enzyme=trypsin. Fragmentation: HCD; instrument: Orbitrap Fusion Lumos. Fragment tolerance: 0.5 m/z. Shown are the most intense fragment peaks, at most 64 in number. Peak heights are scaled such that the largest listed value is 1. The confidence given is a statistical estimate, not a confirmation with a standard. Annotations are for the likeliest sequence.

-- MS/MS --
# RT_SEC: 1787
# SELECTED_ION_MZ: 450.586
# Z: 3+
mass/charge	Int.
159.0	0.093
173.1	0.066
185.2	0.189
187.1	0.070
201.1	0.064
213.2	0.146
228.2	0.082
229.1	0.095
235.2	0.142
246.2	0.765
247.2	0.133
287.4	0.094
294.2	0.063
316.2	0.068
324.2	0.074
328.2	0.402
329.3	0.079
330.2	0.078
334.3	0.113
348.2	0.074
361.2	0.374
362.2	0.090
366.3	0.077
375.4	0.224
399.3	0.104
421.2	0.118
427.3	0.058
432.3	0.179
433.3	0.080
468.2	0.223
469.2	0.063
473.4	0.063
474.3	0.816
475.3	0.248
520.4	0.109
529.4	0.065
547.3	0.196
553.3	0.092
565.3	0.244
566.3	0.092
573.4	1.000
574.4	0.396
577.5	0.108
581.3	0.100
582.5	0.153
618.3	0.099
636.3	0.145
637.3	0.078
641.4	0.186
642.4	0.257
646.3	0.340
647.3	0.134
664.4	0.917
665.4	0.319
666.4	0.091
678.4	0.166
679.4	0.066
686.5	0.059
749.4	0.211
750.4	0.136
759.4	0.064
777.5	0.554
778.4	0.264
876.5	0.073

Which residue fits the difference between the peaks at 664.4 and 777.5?
Observed difference: 113.1. Matching residue: leucine or isoleucine (L/I). Residue mass: 113.1.

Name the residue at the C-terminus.
Lysine, K.

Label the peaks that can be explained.
y2-H2O (228.2) | y2 (246.2) | y5^2+ (287.4) | b3-H2O (316.2) | b3 (334.3) | y3 (361.2) | y3 isotope (362.2) | y4 (474.3) | y4 isotope (475.3) | b5 (520.4) | y5 (573.4) | y5 isotope (574.4) | y11^2+ (577.5) | b7-H2O (646.3) | b7-H2O isotope (647.3) | b7 (664.4) | b7 isotope (665.4) | y6 (686.5) | b8-H2O (759.4) | b8 (777.5) | b8 isotope (778.4) | b9 (876.5)

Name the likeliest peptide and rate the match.
VPHGESGIVLDVK, high

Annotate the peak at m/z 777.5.
Peak at m/z 777.5, assigned b8: the first 8 residues (VPHGESGI), charge 1+.

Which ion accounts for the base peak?
For m/z 573.4, the assignment is y5: the last 5 residues (VLDVK), charge 1+.

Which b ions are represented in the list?
b3, b5, b7, b8 and b9.